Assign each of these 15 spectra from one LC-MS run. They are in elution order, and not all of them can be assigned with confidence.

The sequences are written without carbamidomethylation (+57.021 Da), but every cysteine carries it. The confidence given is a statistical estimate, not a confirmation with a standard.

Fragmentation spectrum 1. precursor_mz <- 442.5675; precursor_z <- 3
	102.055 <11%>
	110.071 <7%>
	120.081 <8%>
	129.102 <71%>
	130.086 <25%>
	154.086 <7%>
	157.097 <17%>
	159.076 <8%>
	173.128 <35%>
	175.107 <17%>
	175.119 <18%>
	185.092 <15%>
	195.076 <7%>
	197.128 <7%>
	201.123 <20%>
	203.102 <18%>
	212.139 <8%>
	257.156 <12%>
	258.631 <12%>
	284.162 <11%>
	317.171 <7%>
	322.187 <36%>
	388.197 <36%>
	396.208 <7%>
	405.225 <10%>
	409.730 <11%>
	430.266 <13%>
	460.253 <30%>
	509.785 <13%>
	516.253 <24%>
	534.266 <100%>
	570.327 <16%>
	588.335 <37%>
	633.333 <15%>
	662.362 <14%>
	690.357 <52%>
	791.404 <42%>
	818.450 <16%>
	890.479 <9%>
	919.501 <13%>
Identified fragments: -
Putative peptide: no confident match

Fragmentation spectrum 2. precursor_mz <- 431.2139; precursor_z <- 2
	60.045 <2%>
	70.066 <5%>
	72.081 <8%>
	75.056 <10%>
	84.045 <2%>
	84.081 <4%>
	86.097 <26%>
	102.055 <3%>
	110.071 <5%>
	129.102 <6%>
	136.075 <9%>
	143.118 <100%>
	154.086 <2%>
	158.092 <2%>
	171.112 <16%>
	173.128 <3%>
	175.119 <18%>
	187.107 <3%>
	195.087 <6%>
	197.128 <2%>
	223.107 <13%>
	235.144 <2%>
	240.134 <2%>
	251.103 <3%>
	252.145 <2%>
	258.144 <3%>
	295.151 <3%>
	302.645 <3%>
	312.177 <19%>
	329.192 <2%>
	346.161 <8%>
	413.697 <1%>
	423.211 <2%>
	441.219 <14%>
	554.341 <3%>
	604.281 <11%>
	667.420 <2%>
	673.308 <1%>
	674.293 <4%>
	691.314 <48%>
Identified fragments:
175.119,y1
312.177,y2
441.219,y3
604.281,y4
302.645,y4 2+
691.314,y5
346.161,y5 2+
171.112,b2
258.144,b3
158.092,y1-NH3
295.151,y2-NH3
423.211,y3-H2O
673.308,y5-H2O
674.293,y5-NH3
240.134,b3-H2O
143.118,a2
223.107,internal SY-CO
251.103,internal SY
60.045,S immonium
84.045,E-H2O immonium
86.097,L/I immonium
102.055,E immonium
110.071,H immonium
136.075,Y immonium
Putative peptide: GISYEHR (0.85)

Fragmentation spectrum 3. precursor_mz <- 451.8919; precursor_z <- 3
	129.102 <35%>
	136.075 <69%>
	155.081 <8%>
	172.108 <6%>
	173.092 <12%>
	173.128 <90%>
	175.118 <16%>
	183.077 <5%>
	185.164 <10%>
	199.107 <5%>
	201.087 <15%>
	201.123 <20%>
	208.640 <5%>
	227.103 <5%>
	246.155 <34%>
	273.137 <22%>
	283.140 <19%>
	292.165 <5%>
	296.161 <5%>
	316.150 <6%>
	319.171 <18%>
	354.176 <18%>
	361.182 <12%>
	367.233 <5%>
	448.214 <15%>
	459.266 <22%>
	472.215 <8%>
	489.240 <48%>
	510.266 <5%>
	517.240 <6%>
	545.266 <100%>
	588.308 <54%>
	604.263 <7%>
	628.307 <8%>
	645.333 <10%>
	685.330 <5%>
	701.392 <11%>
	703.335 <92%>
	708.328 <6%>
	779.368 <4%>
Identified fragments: -
Putative peptide: no peptide assigned
Several fragments fit a peptide of similar m/z: YKPGQAYPEGSR (3+), giving y1 175.118, b2 292.165, y3 319.171, y4 448.214, y5 545.266, b6 645.333, y6 708.328, y7 779.368

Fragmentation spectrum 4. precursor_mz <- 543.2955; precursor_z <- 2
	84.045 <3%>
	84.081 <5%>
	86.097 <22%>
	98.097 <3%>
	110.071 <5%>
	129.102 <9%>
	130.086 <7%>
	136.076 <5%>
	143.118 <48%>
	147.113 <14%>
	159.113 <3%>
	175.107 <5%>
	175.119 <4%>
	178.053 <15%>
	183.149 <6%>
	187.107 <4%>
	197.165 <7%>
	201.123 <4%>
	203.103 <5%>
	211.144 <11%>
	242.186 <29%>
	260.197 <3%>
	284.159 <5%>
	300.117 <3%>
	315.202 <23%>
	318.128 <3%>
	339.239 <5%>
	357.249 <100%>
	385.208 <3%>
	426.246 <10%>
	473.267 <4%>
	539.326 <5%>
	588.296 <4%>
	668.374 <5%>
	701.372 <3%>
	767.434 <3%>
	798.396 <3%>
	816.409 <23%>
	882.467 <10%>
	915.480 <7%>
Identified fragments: -
Putative peptide: unknown

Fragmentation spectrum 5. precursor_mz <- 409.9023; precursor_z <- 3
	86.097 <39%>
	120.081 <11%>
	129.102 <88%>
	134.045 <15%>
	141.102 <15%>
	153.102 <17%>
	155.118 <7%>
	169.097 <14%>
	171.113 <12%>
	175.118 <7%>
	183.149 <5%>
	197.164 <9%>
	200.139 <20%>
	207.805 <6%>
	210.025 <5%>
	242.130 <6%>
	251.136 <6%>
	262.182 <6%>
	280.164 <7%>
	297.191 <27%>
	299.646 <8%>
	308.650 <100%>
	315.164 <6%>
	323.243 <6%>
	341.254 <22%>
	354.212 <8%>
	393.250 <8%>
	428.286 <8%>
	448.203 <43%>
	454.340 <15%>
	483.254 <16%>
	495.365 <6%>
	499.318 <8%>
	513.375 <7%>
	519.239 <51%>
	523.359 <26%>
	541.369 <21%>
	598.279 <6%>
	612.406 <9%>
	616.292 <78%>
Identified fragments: -
Putative peptide: not identified

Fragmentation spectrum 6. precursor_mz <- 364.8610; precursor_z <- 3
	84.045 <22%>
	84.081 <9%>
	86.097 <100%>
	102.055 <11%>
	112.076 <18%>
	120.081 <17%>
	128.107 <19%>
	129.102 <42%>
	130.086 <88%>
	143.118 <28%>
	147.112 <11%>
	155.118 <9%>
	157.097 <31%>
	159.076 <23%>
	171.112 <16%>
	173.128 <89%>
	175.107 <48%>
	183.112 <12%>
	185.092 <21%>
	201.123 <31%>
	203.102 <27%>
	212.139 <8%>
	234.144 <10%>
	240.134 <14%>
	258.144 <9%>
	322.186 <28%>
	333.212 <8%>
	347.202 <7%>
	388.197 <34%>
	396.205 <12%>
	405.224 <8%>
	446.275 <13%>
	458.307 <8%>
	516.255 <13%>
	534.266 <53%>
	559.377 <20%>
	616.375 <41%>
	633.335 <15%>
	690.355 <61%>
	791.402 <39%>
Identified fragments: -
Putative peptide: not identified

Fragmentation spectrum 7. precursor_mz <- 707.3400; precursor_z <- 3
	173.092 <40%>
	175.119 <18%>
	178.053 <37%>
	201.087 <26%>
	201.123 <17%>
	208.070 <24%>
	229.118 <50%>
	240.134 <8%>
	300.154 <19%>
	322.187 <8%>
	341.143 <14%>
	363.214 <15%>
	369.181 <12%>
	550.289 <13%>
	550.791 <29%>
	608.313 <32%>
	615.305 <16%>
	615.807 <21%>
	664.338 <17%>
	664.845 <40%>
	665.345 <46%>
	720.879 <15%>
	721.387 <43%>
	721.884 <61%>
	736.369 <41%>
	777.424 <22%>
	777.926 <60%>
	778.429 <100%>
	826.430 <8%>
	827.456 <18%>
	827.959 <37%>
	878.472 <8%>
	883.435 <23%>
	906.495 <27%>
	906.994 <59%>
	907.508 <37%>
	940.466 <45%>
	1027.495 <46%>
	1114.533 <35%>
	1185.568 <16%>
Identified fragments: -
Putative peptide: no peptide assigned
Several fragments fit a peptide of similar m/z: LDASSGFQSAQFR (2+), giving y1 175.119, b2 229.118, b3 300.154, y2 322.187, y5 608.313, y6 736.369, y8 940.466, y9 1027.495, y10 1114.533, y11 1185.568

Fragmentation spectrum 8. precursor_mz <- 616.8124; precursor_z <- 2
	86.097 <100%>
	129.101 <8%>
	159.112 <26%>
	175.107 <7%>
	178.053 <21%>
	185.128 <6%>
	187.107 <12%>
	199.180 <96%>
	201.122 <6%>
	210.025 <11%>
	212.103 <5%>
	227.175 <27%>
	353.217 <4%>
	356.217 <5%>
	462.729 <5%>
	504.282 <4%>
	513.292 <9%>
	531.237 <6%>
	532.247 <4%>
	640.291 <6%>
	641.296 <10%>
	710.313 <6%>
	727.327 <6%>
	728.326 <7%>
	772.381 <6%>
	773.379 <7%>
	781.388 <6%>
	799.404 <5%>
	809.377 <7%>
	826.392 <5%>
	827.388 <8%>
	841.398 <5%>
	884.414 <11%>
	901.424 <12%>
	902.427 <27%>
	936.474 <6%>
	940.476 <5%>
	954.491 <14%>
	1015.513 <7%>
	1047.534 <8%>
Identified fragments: -
Putative peptide: unidentified

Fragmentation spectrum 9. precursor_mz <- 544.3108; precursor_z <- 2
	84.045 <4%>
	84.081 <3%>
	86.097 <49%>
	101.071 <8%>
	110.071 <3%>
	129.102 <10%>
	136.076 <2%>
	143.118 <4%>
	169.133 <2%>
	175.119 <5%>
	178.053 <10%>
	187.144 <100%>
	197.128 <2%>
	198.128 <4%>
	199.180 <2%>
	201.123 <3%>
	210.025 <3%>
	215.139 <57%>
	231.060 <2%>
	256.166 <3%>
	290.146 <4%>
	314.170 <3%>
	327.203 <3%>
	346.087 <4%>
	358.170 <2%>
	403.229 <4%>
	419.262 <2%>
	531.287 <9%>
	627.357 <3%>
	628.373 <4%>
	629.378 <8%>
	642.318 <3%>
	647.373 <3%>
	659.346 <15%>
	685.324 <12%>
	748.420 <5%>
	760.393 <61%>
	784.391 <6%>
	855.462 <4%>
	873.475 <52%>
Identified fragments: -
Putative peptide: unidentified

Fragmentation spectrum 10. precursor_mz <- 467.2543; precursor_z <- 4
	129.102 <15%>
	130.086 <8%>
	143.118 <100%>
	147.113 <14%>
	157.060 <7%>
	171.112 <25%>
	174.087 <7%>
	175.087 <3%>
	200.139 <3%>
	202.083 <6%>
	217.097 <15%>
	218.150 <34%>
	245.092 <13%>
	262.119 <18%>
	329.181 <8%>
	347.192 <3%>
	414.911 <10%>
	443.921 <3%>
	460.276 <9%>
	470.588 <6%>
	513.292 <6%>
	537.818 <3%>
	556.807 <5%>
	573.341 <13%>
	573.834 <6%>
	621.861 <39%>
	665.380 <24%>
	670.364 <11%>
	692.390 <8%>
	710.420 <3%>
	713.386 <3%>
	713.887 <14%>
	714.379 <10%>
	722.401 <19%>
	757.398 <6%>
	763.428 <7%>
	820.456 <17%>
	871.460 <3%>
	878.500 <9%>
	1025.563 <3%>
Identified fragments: -
Putative peptide: not identified

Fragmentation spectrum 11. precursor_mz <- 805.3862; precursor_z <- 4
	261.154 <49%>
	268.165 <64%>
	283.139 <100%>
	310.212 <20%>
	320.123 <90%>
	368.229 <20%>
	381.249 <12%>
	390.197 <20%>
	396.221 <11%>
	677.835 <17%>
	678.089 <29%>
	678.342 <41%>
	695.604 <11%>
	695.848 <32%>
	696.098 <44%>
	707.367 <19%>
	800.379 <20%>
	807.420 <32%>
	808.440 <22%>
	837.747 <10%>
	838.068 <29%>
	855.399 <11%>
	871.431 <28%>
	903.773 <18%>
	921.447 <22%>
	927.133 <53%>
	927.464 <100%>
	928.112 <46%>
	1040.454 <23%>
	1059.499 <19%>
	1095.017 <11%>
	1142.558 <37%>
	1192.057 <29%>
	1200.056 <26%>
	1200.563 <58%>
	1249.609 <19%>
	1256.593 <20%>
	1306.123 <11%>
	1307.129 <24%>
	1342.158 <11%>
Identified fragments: -
Putative peptide: unassigned

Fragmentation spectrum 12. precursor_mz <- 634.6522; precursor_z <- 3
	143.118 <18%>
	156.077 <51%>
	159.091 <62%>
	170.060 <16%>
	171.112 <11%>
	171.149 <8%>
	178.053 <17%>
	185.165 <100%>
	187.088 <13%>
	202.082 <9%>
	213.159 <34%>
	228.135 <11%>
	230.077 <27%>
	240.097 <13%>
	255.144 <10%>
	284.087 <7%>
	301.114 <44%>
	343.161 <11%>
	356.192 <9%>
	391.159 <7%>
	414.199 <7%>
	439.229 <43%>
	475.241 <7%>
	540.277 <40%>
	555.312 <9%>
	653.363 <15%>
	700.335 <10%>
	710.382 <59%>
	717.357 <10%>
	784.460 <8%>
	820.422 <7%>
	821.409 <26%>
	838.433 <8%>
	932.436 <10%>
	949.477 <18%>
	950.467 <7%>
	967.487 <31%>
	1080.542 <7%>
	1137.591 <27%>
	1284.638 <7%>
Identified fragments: -
Putative peptide: none found

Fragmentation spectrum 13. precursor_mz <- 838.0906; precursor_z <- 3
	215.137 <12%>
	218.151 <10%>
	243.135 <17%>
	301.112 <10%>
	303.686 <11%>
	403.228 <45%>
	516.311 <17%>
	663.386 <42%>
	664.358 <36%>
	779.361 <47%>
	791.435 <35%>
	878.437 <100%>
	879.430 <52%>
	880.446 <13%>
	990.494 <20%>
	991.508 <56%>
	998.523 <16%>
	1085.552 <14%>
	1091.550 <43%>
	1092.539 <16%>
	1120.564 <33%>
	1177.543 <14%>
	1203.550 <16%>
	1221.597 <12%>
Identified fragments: -
Putative peptide: no reliable match

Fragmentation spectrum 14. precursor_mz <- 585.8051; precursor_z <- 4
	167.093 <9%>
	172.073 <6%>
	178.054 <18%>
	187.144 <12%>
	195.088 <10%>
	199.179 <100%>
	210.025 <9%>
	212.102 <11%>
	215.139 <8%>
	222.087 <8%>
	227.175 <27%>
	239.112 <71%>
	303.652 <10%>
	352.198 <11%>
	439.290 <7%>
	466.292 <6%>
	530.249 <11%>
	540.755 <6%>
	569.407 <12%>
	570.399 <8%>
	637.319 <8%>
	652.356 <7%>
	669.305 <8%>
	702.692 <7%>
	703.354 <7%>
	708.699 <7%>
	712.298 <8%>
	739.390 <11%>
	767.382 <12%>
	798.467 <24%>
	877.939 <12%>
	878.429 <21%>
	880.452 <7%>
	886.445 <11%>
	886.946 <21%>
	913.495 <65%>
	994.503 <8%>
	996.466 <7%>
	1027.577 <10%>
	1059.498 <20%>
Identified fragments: -
Putative peptide: no confident match

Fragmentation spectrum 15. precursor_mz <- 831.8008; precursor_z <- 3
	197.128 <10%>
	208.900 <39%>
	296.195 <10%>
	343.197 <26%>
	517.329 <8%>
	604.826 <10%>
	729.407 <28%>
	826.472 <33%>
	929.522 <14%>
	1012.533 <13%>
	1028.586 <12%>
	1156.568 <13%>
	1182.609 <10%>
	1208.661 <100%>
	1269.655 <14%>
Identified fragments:
517.329,y5
729.407,y7
929.522,y9
1028.586,y10
1156.568,b11
1269.655,b12
296.195,internal PVV
Putative peptide: ILQAAEATDKDIPVVVTPDGTVLK (0.90)

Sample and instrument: The sample was sourced from Amycolatopsis mediterranei S699. Proteins were cut into peptides with trypsin. Acquisition was done on Q Exactive.